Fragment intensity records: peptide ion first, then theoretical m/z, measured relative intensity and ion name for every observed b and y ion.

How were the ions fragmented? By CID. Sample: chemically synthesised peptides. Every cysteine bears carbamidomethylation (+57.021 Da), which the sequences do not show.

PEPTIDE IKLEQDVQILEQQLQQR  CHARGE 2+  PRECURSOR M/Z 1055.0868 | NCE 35
303.18:25 = y2
355.27:42 = b3
431.24:132 = y3
477.77:1 = b8++
484.31:48 = b4
534.31:6 = b9++
544.32:203 = y4
578.33:14 = y9++
612.37:68 = b5
642.36:24 = y10++
655.37:47 = b11++
672.38:314 = y5
719.40:3 = b12++
727.40:266 = b6
749.40:3 = y12++
783.43:104 = b13++
800.44:671 = y6
813.43:13 = y13++
826.47:301 = b7
839.97:29 = b14++
877.96:18 = y14++
929.48:927 = y7
934.50:47 = y15++
954.53:313 = b8
998.54:134 = y16++
1042.56:999 = y8
1067.61:277 = b9
1155.65:763 = y9
1180.69:449 = b10
1283.71:886 = y10
1309.74:400 = b11
1382.78:762 = y11
1437.79:242 = b12
1497.80:395 = y12
1565.85:184 = b13
1625.86:319 = y13
1678.94:231 = b14
1754.90:197 = y14
1807.00:138 = b15
1867.99:180 = y15
1935.05:152 = b16

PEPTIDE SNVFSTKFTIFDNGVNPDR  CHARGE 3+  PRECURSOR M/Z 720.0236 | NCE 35
202.08:13 = b2
251.12:12 = y4++
290.15:21 = y2
301.15:120 = b3
329.17:14 = y6++
386.19:53 = y7++
387.20:461 = y3
443.70:33 = y8++
448.22:73 = b4
456.23:24 = b8++
501.24:838 = y4
506.76:51 = b9++
517.24:279 = y9++
535.25:64 = b5
563.30:154 = b10++
573.78:91 = y10++
600.31:232 = y5
624.30:108 = y11++
636.30:42 = b6
657.33:301 = y6
694.35:376 = b12++
697.84:205 = y12++
751.37:202 = b13++
761.89:113 = y13++
764.39:137 = b7
771.37:427 = y7
779.88:275 = b14++
812.41:224 = y14++
855.93:374 = y15++
886.40:999 = y8
886.44:999 = b16++
911.46:151 = b8
934.96:42 = b17++
978.99:117 = y17++
1012.51:121 = b9
1033.47:231 = y9
1125.59:261 = b10
1146.55:24 = y10
1247.60:5 = y11
1272.66:41 = b11
1387.69:21 = b12
1501.73:2 = b13

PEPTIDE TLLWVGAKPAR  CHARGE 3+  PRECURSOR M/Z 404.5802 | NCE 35
172.11:6 = y3++
175.12:48 = y1
215.14:999 = b2
236.16:3 = y4++
246.16:11 = y2
300.18:52 = y6++
328.22:108 = b3
343.21:44 = y3
349.72:74 = y7++
435.27:20 = b8++
442.76:529 = y8++
471.30:11 = y4
514.30:235 = b4
519.31:6 = b10++
555.84:244 = y10++
599.36:26 = y6
613.37:7 = b5
670.39:1 = b6
698.43:13 = y7
741.43:6 = b7
869.52:1 = b8
997.59:1 = y9

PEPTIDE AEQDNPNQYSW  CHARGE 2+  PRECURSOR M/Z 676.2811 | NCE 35
201.09:93 = b2
205.10:177 = y1
292.13:125 = y2
329.15:38 = b3
444.17:74 = b4
455.19:135 = y3
558.22:722 = b5
583.25:65 = y4
655.27:74 = b6
697.29:23 = y5
769.31:46 = b7
794.35:999 = y6
897.37:225 = b8
908.39:87 = y7
1023.42:39 = y8
1060.43:181 = b9
1147.47:281 = b10
1151.48:7 = y9
1280.52:2 = y10

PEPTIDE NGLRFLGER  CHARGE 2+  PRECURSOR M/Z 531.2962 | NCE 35
172.07:32 = b2
175.12:363 = y1
221.13:29 = b4++
285.16:74 = b3
304.16:34 = y2
311.17:21 = y5++
361.18:229 = y3
379.72:23 = b7++
389.22:71 = y6++
441.26:153 = b4
444.24:28 = b8++
445.76:77 = y7++
474.27:311 = y4
474.27:311 = y8++
588.33:59 = b5
621.34:507 = y5
701.41:234 = b6
758.43:137 = b7
777.44:15 = y6
887.47:999 = b8
890.52:8 = y7
947.54:19 = y8

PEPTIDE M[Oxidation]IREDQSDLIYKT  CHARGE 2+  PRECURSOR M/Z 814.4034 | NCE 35
248.16:32 = y2
261.13:2 = b2
395.18:10 = b6++
411.22:115 = y3
417.23:14 = b3
420.23:1 = y7++
438.70:3 = b7++
484.26:1 = y8++
496.21:115 = b8++
524.31:32 = y4
546.27:15 = b4
552.75:147 = b9++
606.29:1 = y10++
609.30:47 = b10++
637.39:162 = y5
661.30:190 = b5
684.34:3 = y11++
690.83:28 = b11++
740.89:7 = y12++
752.42:14 = y6
754.87:23 = b12++
789.36:36 = b6
839.45:13 = y7
876.39:25 = b7
967.51:106 = y8
991.41:417 = b8
1082.54:13 = y9
1104.50:333 = b9
1211.58:10 = y10
1217.58:999 = b10
1367.68:2 = y11
1380.65:533 = b11
1480.76:1 = y12
1508.74:4 = b12

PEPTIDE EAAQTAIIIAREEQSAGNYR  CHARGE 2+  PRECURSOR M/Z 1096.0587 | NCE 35
338.18:82 = y2
400.18:61 = b4
501.23:52 = b5
509.25:301 = y4
572.27:215 = b6
580.28:412 = y5
605.28:154 = y10++
634.35:91 = b12++
667.32:625 = y6
685.35:183 = b7
698.88:161 = b13++
795.37:999 = y7
798.44:179 = b8
806.42:28 = b15++
810.43:198 = y14++
845.95:535 = y15++
870.45:455 = b17++
911.52:93 = b9
924.42:545 = y8
927.47:142 = b18++
960.50:175 = y17++
982.56:418 = b10
1053.46:668 = y9
1138.66:261 = b11
1209.56:231 = y10
1267.70:285 = b12
1280.60:92 = y11
1393.68:382 = y12
1396.74:898 = b13
1506.77:44 = y13
1524.80:213 = b14
1611.83:43 = b15
1619.85:215 = y14
1682.87:125 = b16
1690.89:34 = y15
1739.89:96 = b17
1791.93:71 = y16
1853.94:186 = b18
1919.99:47 = y17
1991.03:109 = y18